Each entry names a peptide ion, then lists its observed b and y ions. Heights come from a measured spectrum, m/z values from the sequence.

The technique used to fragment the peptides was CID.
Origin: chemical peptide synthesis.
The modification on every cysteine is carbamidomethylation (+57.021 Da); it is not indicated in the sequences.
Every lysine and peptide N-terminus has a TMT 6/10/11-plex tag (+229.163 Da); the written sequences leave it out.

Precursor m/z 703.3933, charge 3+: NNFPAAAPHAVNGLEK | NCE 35
1) 344.213 [1] = b1
2) 376.276 [16] = y1
3) 458.256 [11] = b2
4) 505.318 [27] = y2
5) 548.819 [9] = y8++
6) 575.304 [92] = b9++
7) 597.346 [48] = y9++
8) 605.324 [19] = b3
9) 610.822 [91] = b10++
10) 618.402 [12] = y3
11) 632.864 [3] = y10++
12) 660.357 [63] = b11++
13) 668.383 [4] = y11++
14) 675.424 [39] = y4
15) 717.378 [20] = b12++
16) 745.889 [26] = b13++
17) 752.428 [8] = y13++
18) 773.414 [16] = b5
19) 789.467 [69] = y5
20) 802.431 [18] = b14++
21) 825.962 [3] = y14++
22) 844.451 [26] = b6
23) 866.952 [17] = b15++
24) 882.983 [2] = y15++
25) 888.535 [45] = y6
26) 915.489 [100] = b7
27) 959.572 [32] = y7
28) 1012.541 [1] = b8
29) 1096.631 [6] = y8
30) 1149.600 [2] = b9
31) 1193.684 [8] = y9

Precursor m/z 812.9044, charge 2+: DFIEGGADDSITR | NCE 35
1) 276.167 [2] = y2
2) 345.197 [30] = b1
3) 389.251 [2] = y3
4) 446.212 [1] = y9++
5) 476.283 [100] = y4
6) 492.266 [32] = b2
7) 591.310 [78] = y5
8) 605.350 [36] = b3
9) 706.337 [12] = y6
10) 734.392 [61] = b4
11) 777.374 [4] = y7
12) 791.414 [22] = b5
13) 834.395 [7] = y8
14) 848.435 [9] = b6
15) 891.417 [60] = y9
16) 919.472 [11] = b7
17) 1020.459 [33] = y10
18) 1034.499 [68] = b8
19) 1133.543 [18] = y11
20) 1149.526 [86] = b9
21) 1236.558 [9] = b10
22) 1280.612 [29] = y12
23) 1349.642 [7] = b11
24) 1450.690 [6] = b12

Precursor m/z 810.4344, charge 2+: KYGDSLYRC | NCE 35
1) 461.774 [10] = b4++
2) 498.213 [1] = y3
3) 505.290 [4] = b5++
4) 561.832 [6] = b6++
5) 587.428 [14] = b1
6) 611.297 [2] = y4
7) 643.363 [10] = b7++
8) 698.329 [100] = y5
9) 721.414 [36] = b8++
10) 750.491 [9] = b2
11) 870.377 [5] = y7
12) 922.540 [97] = b4
13) 1009.572 [3] = b5
14) 1033.441 [12] = y8
15) 1122.656 [3] = b6
16) 1285.719 [4] = b7

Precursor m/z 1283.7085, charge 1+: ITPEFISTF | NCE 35
1) 444.302 [22] = b2
2) 670.397 [37] = b4
3) 743.361 [1] = y6
4) 817.466 [76] = b5
5) 840.414 [15] = y7
6) 930.550 [90] = b6
7) 941.461 [14] = y8
8) 1017.582 [48] = b7
9) 1118.630 [100] = b8

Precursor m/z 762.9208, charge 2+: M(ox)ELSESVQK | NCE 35
1) 376.276 [58] = y1
2) 377.206 [20] = b1
3) 504.334 [63] = y2
4) 506.248 [36] = b2
5) 603.403 [28] = y3
6) 619.332 [33] = b3
7) 690.435 [100] = y4
8) 706.364 [15] = b4
9) 819.477 [38] = y5
10) 835.407 [41] = b5
11) 906.509 [100] = y6
12) 922.439 [17] = b6
13) 1019.593 [91] = y7
14) 1021.507 [26] = b7
15) 1148.636 [57] = y8
16) 1149.566 [46] = b8

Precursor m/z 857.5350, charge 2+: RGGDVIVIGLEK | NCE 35
1) 376.276 [27] = y1
2) 386.271 [8] = b1
3) 414.250 [1] = b6++
4) 443.293 [2] = b2
5) 444.292 [1] = y6++
6) 463.785 [1] = b7++
7) 500.314 [4] = b3
8) 500.834 [4] = y7++
9) 505.318 [12] = y2
10) 548.837 [2] = b9++
11) 605.379 [2] = b10++
12) 615.341 [100] = b4
13) 618.402 [5] = y3
14) 669.901 [4] = b11++
15) 675.424 [39] = y4
16) 714.410 [6] = b5
17) 788.508 [31] = y5
18) 827.494 [25] = b6
19) 887.576 [18] = y6
20) 926.562 [16] = b7
21) 1000.660 [11] = y7
22) 1039.646 [17] = b8
23) 1096.668 [6] = b9
24) 1099.729 [96] = y8
25) 1209.752 [7] = b10
26) 1214.756 [2] = y9
27) 1271.777 [1] = y10
28) 1328.799 [16] = y11
29) 1338.794 [21] = b11

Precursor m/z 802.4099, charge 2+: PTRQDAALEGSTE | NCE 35
1) 249.108 [2] = y2
2) 393.162 [1] = y4
3) 428.271 [1] = b2
4) 449.751 [6] = b6++
5) 485.269 [10] = b7++
6) 522.204 [4] = y5
7) 541.811 [23] = b8++
8) 584.372 [5] = b3
9) 606.333 [100] = b9++
10) 635.288 [30] = y6
11) 678.359 [23] = b11++
12) 706.325 [6] = y7
13) 712.430 [4] = b4
14) 728.883 [31] = b12++
15) 777.362 [9] = y8
16) 827.457 [41] = b5
17) 898.494 [7] = b6
18) 969.531 [12] = b7
19) 1082.616 [17] = b8
20) 1176.549 [2] = y11
21) 1211.658 [12] = b9
22) 1268.680 [5] = b10
23) 1355.712 [5] = b11

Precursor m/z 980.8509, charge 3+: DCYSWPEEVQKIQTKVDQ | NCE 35
1) 345.197 [11] = b1
2) 668.291 [11] = b3
3) 709.443 [11] = y8++
4) 718.430 [11] = y4
5) 755.323 [33] = b4
6) 773.472 [11] = y9++
7) 819.477 [22] = y5
8) 823.006 [33] = y10++
9) 887.527 [22] = y11++
10) 940.966 [44] = b11++
11) 941.402 [100] = b5
12) 947.536 [22] = y6
13) 997.508 [22] = b12++
14) 1000.575 [67] = y13++
15) 1060.620 [22] = y7
16) 1061.538 [44] = b13++
17) 1093.615 [22] = y14++
18) 1137.131 [22] = y15++
19) 1167.498 [11] = b7
20) 1296.540 [22] = b8
21) 1298.678 [22] = y17++

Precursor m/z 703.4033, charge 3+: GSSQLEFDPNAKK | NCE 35
1) 376.276 [1] = y1
2) 402.789 [2] = y3++
3) 508.337 [100] = y5++
4) 589.314 [2] = b4
5) 639.385 [2] = y7++
6) 831.441 [2] = b6
7) 866.967 [2] = b12++
8) 978.509 [2] = b7
9) 1015.666 [2] = y5
10) 1093.536 [31] = b8

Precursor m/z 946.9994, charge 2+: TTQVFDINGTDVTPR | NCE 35
1) 272.172 [1] = y2
2) 331.218 [7] = b1
3) 373.219 [3] = y3
4) 432.266 [6] = b2
5) 472.288 [37] = y4
6) 560.324 [24] = b3
7) 587.315 [5] = y5
8) 617.807 [1] = y11++
9) 659.393 [28] = b4
10) 688.362 [2] = y6
11) 745.384 [8] = y7
12) 781.894 [1] = y14++
13) 806.461 [15] = b5
14) 859.427 [14] = y8
15) 921.488 [100] = b6
16) 972.511 [87] = y9
17) 1034.572 [16] = b7
18) 1087.538 [16] = y10
19) 1148.615 [11] = b8
20) 1205.636 [3] = b9
21) 1234.606 [28] = y11
22) 1306.684 [3] = b10
23) 1333.675 [15] = y12
24) 1421.711 [41] = b11
25) 1461.733 [5] = y13
26) 1520.779 [7] = b12
27) 1562.781 [10] = y14
28) 1621.827 [5] = b13
29) 1718.880 [2] = b14

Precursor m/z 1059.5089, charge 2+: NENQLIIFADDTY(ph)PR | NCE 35
1) 344.213 [4] = b1
2) 473.256 [14] = b2
3) 515.201 [4] = y3
4) 587.299 [8] = b3
5) 589.250 [1] = y9++
6) 616.249 [66] = y4
7) 645.792 [2] = y10++
8) 702.334 [3] = y11++
9) 715.357 [28] = b4
10) 731.276 [47] = y5
11) 766.363 [2] = y12++
12) 823.385 [3] = y13++
13) 828.441 [50] = b5
14) 846.303 [19] = y6
15) 887.906 [4] = y14++
16) 917.340 [25] = y7
17) 941.525 [100] = b6
18) 1064.408 [4] = y8
19) 1177.493 [37] = y9
20) 1201.678 [26] = b8
21) 1272.715 [15] = b9
22) 1290.577 [16] = y10
23) 1387.742 [38] = b10
24) 1403.661 [7] = y11
25) 1502.769 [31] = b11
26) 1531.719 [2] = y12
27) 1603.817 [2] = b12
28) 1645.762 [5] = y13
29) 1774.805 [1] = y14
30) 1846.846 [3] = b13
31) 1943.899 [2] = b14

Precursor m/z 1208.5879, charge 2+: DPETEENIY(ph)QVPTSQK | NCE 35
1) 345.197 [8] = b1
2) 376.276 [5] = y1
3) 504.334 [4] = y2
4) 571.292 [7] = b3
5) 591.366 [8] = y3
6) 672.340 [3] = b4
7) 692.414 [2] = y4
8) 789.467 [100] = y5
9) 801.383 [10] = b5
10) 888.535 [15] = y6
11) 930.425 [13] = b6
12) 987.967 [1] = y14++
13) 1016.594 [8] = y7
14) 1036.493 [6] = y15++
15) 1044.468 [14] = b7
16) 1157.552 [19] = b8
17) 1259.623 [15] = y8
18) 1372.708 [7] = y9
19) 1400.582 [6] = b9
20) 1486.750 [10] = y10
21) 1528.641 [12] = b10
22) 1615.793 [2] = y11
23) 1627.709 [44] = b11
24) 1845.883 [4] = y13
25) 1974.926 [3] = y14

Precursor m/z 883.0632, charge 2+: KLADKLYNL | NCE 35
1) 443.792 [4] = b4++
2) 587.428 [19] = b1
3) 622.421 [16] = b5++
4) 678.963 [35] = b6++
5) 700.512 [9] = b2
6) 760.494 [36] = b7++
7) 771.549 [10] = b3
8) 817.516 [100] = b8++
9) 886.576 [29] = b4
10) 994.577 [6] = y6
11) 1065.614 [8] = y7
12) 1178.698 [13] = y8